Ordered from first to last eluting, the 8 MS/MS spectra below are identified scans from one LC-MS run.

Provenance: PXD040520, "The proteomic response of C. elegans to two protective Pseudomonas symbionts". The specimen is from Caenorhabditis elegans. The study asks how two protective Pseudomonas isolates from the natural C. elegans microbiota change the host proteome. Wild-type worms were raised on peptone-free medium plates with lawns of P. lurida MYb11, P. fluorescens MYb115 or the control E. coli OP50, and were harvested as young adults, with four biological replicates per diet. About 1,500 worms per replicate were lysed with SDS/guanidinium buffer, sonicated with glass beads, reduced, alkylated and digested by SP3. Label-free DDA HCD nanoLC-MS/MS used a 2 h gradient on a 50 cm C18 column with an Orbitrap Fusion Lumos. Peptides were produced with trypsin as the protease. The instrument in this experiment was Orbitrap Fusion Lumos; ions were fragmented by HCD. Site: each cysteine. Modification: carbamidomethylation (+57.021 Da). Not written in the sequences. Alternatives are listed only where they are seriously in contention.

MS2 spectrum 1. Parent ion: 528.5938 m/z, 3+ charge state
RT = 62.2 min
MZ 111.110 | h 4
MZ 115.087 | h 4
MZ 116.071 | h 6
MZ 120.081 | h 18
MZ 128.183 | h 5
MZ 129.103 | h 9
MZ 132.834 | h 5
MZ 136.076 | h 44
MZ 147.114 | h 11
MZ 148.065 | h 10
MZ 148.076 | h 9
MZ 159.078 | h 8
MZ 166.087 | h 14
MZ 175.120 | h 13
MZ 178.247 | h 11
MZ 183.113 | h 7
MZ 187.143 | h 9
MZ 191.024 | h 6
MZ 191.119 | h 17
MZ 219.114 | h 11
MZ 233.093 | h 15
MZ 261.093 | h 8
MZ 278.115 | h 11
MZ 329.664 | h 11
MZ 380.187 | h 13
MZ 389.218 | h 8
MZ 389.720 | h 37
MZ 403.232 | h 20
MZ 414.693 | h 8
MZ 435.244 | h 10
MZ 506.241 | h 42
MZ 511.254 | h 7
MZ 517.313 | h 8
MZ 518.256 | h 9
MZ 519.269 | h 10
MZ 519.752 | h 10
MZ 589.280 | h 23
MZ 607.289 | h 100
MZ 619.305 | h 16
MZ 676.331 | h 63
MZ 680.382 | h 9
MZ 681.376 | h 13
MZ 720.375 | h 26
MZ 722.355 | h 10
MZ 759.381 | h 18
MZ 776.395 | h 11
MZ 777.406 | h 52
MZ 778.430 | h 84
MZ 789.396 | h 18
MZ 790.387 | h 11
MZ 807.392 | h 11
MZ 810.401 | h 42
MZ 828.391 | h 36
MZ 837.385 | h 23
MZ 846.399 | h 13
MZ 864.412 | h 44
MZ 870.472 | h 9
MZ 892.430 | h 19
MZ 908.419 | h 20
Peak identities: 607.29: b5, 676.33: y6, 864.41: y8, 136.08: imm Y, 506.24: b4, 720.38: b6, 589.28: b5-H2O, 403.23: y3, 759.38: y7-H2O, 789.40: b7-H2O, 619.31: y5, 175.12: y1, 380.19: y7-H2O^2, 846.40: y8-H2O, 329.66: y6-H2O^2, 807.39: b7, 790.39: b7-NH3, 518.26: y4, 159.08: int(TG)
Plausible peptides: {"RAYDTLSTGTDVER": "high, 99%"}
Molecular formula: C65H106N20O26; Precursor error: +0.5 ppm; Explained intensity: 45%

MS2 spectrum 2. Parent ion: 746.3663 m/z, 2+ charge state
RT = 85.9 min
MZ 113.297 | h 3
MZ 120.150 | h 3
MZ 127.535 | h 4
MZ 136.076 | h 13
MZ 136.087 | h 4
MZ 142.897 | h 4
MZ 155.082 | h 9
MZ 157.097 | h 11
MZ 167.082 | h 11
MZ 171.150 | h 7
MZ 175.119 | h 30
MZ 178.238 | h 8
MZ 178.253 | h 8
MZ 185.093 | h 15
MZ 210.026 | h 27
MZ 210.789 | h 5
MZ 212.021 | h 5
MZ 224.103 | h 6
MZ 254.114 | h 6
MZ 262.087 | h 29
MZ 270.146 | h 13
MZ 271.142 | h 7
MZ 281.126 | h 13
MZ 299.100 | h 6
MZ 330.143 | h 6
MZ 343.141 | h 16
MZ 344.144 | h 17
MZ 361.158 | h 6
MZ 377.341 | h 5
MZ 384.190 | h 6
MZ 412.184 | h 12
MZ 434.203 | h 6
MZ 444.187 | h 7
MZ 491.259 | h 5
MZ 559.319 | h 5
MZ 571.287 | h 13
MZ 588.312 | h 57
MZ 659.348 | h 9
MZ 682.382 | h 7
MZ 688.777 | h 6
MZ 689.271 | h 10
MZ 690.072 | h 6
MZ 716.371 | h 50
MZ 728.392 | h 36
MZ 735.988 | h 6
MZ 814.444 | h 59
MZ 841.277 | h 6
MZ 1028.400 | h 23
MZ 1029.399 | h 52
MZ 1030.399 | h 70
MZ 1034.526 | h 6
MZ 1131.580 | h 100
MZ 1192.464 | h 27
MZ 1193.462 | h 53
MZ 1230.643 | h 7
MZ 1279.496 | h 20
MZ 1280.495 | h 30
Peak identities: 1131.58: y11, 814.44: y8, 175.12: y1, 262.09: b2, 343.14: b3-H2O, 136.08: imm Y, 1230.64: y12, 1034.53: y10, 361.16: b3, 559.32: y5
Plausible peptides: {"TCVPGYPSAPSSIR": "fairly high, 90%"}
Molecular formula: C64H102N18O21S; Precursor error: -0.5 ppm; Explained intensity: 27%

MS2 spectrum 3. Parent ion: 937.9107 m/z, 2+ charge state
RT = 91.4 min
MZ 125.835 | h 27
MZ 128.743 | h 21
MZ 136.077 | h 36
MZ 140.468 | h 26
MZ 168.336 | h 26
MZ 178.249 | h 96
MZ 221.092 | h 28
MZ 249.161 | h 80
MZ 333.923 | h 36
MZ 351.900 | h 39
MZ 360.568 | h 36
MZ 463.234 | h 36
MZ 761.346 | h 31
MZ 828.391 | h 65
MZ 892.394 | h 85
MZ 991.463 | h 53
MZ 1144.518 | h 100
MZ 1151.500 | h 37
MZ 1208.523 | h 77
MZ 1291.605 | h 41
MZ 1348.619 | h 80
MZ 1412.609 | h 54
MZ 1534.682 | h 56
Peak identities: 1144.52: y10-CH4SO, 892.39: y7, 1348.62: y12-CH4SO, 249.16: a2, 1208.52: y10, 1534.68: y14-CH4SO, 1412.61: y12, 991.46: y8, 1151.50: y9, 136.08: imm Y
Plausible peptides: {"IYGEGFGCVNQNDM(ox)VR": "fairly high, 90%"}
Molecular formula: C78H119N23O27S2; Precursor error: -1.0 ppm; Explained intensity: 56%

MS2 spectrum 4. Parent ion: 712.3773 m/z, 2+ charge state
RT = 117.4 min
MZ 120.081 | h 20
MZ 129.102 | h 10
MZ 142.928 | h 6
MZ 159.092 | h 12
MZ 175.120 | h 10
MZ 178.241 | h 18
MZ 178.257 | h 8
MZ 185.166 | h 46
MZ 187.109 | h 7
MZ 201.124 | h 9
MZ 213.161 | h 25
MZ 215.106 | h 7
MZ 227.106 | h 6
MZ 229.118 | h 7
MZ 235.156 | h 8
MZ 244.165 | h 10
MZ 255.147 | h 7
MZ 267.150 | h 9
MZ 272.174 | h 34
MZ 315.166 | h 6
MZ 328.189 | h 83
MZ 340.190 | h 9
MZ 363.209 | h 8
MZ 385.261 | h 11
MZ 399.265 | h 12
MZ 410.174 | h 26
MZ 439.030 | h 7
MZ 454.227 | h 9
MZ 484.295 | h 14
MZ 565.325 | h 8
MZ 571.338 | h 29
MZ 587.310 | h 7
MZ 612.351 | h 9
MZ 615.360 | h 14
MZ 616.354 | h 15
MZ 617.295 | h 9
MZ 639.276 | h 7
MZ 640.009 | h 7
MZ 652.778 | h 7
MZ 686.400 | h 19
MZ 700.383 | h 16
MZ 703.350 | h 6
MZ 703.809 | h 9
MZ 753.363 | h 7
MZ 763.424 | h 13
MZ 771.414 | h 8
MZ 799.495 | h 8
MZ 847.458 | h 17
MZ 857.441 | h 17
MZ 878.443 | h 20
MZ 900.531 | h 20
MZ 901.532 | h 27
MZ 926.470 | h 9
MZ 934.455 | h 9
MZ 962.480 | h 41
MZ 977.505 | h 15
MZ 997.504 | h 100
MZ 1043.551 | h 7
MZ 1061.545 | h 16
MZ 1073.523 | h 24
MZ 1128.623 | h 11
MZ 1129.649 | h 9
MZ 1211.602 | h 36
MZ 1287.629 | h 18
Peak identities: 997.50: y8, 328.19: b3, 185.17: a2, 1211.60: y10, 213.16: b2, 129.10: y1-H2O, 617.30: int(PELNY), 201.12: y2-NH3, 340.19: int(PEL), 771.41: y6, 1043.55: b9
Plausible peptides: {"LVDVPELNYYAK": "fairly high, 90%"}
Molecular formula: C67H102N14O20; Precursor error: +0.4 ppm; Explained intensity: 33%
Another precursor seems to contribute: RVVEQGTSSEVDFEWIPR, charge 3, m/z 712.02; its peaks: 175.12: y1, 272.17: y2, 385.26: y3, 484.30: b4, 571.34: y4, 612.35: b5, 700.38: y5, 847.46: y6, 962.48: y7, 1061.55: y8, 1073.52: b10, 1287.63: b12

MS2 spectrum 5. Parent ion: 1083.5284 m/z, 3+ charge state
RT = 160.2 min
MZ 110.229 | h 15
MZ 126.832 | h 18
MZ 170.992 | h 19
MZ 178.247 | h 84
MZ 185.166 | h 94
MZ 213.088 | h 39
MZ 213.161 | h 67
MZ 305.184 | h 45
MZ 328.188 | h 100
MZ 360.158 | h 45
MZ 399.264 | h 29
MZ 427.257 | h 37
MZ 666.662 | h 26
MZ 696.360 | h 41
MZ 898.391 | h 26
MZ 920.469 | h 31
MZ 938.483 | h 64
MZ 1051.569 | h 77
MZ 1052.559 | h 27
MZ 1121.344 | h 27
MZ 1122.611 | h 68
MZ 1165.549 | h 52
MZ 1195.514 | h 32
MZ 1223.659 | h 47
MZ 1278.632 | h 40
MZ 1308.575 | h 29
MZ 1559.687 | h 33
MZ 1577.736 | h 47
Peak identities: 328.19: b3, 185.17: a2, 1051.57: y9, 1122.61: y10, 213.16: b2, 938.48: y8, 1165.55: b10, 1577.74: b14-H2O, 1223.66: y11, 360.16: int(PDF), 305.18: y3, 696.36: y6, 1278.63: b11, 213.09: int(PD), 427.26: b4, 399.26: a4
Plausible peptides: {"VIDVVDEEEHIESTPDFATAIELYEVASK": "fairly high, 90%"}
Molecular formula: C144H222N32O53; Precursor error: -0.8 ppm; Explained intensity: 71%

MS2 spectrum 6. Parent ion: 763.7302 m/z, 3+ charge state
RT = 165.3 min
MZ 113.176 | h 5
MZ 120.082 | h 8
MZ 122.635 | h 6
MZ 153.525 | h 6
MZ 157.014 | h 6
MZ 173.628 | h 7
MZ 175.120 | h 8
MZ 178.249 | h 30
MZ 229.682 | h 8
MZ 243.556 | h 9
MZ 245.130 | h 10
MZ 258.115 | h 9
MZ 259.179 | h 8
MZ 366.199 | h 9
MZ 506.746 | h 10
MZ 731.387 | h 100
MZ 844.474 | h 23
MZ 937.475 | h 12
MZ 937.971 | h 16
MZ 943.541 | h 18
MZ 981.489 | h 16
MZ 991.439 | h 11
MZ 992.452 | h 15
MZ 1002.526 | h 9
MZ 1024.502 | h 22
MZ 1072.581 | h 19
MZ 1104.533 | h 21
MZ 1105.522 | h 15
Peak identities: 731.39: y6, 844.47: y7, 1104.53: b10, 1072.58: y9, 943.54: y8, 991.44: b9, 245.13: y4-NH3^2, 366.20: y6^2, 175.12: y1, 120.08: imm F
Plausible peptides: {"FLGETDAEQLLEVLPQSFPR": "fairly high, 90%"}
Molecular formula: C104H161N25O33; Precursor error: -0.0 ppm; Explained intensity: 52%

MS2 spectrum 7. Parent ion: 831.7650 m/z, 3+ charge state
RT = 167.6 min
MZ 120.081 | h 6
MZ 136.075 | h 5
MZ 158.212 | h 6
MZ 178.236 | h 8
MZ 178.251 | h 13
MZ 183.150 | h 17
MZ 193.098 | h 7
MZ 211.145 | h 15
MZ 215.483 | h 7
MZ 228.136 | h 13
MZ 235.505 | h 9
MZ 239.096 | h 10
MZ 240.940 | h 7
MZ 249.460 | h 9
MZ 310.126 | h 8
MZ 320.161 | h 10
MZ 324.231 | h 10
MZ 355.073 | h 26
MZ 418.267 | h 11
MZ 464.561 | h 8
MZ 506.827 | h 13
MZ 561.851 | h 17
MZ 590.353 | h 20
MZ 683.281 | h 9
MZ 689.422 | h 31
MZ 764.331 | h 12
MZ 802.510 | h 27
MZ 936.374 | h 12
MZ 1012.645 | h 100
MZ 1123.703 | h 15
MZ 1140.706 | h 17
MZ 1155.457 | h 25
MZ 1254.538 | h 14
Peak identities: 1012.65: y10, 689.42: y7, 802.51: y8, 1155.46: b10, 590.35: y6, 1140.71: y11, 561.85: y11-H2O^2, 183.15: int(PL-CO), 211.15: int(PL), 1254.54: b11, 506.83: y10^2, 228.14: int(VQ), 764.33: b7-H2O, 418.27: y4, 320.16: b3, 324.23: int(PLL), 683.28: b6, 193.10: a2, 136.08: imm Y
Plausible peptides: {"GYVTDM(ox)VEEDVVQPLLVTASAIK": "fairly high, 90%"}
Molecular formula: C110H181N25O38S; Precursor error: +0.5 ppm; Explained intensity: 72%

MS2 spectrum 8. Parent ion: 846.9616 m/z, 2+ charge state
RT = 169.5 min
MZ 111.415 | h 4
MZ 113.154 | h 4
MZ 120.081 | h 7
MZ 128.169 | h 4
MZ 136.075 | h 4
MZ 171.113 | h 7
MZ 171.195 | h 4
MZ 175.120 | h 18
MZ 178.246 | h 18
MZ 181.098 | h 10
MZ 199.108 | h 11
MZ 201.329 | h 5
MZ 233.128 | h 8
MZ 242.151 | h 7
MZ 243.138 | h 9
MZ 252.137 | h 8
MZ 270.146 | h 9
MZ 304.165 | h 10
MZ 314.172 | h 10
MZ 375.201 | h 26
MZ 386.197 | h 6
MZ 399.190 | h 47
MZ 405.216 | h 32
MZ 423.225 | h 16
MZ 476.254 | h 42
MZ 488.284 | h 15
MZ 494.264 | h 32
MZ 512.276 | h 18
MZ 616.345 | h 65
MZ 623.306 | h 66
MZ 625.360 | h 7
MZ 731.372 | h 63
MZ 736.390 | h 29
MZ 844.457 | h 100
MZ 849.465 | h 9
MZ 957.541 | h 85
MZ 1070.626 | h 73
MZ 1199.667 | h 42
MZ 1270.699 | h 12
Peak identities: 844.46: y8, 957.54: y9, 1070.63: y10, 623.31: b6, 616.35: y6, 731.37: y7, 399.19: int(PTAE), 476.25: b5-H2O, 1199.67: y11, 405.22: b4-H2O, 494.26: b5, 736.39: b7, 375.20: y3, 512.28: int(PTAEL), 175.12: y1, 423.23: b4, 488.28: y4, 1270.70: y12, 199.11: int(PT), 304.17: y2, 314.17: int(AEL), 181.10: int(PT-H2O), 270.15: int(PTA), 252.14: int(PTA-H2O), 625.36: int(PTAELL), 242.15: int(GAI), 171.11: int(PT-CO)
Plausible peptides: {"(pyro)-QLPTAELLLDGAIAER": "high, 99%"}
Molecular formula: C75H125N19O25; Precursor error: -0.4 ppm; Explained intensity: 91%